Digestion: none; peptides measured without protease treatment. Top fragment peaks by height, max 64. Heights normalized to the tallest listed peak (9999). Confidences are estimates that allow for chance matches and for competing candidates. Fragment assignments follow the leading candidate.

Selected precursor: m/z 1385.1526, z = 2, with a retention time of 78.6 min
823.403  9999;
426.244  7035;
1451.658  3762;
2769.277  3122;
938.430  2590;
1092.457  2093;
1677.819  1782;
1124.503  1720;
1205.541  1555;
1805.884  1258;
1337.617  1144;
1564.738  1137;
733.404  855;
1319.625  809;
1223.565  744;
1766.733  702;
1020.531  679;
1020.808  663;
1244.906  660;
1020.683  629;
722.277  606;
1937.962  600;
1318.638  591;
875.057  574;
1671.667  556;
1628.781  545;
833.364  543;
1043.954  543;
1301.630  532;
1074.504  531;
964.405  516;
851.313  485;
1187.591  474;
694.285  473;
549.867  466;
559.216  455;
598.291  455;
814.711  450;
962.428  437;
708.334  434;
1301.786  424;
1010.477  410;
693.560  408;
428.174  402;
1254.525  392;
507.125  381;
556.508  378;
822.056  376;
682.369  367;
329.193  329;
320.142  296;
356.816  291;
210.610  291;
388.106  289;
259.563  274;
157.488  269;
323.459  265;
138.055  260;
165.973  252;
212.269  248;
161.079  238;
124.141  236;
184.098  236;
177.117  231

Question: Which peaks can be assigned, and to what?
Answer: 329.193 (y(3)); 426.244 (y(4)); 428.174 (internal PSDQ); 559.216 (b(5)); 598.291 (y(6)); 694.285 (a(6)); 708.334 (y(7)-H2O); 722.277 (b(6)); 823.403 (y(8)); 851.313 (b(7)); 938.430 (y(9)); 964.405 (b(8)); 1092.457 (b(9)); 1124.503 (y(10)); 1205.541 (b(10)); 1223.565 (y(11)); 1318.638 (b(11)); 1319.625 (y(23)²⁺); 1337.617 (y(12)); 1451.658 (y(13)); 1564.738 (y(14)); 1677.819 (y(15)); 1805.884 (y(16)); 2769.277 (precursor)

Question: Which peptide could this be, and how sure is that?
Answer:
#1 MPSDQYELQLLNNVWDPQGDPGRP, probability 99%

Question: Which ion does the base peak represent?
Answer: Assignment for m/z 823.403: y(8), i.e. the last 8 residues (PQGDPGRP), charge 1+.

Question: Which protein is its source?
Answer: Nucleoporin 210 (NUP210, F1MPW7), residues 278 to 301.

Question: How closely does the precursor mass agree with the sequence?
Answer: +1.5 ppm, based on a calculated m/z of 1385.1505.

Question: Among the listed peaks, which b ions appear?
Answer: b5, b6, b7, b8, b9, b10 and b11.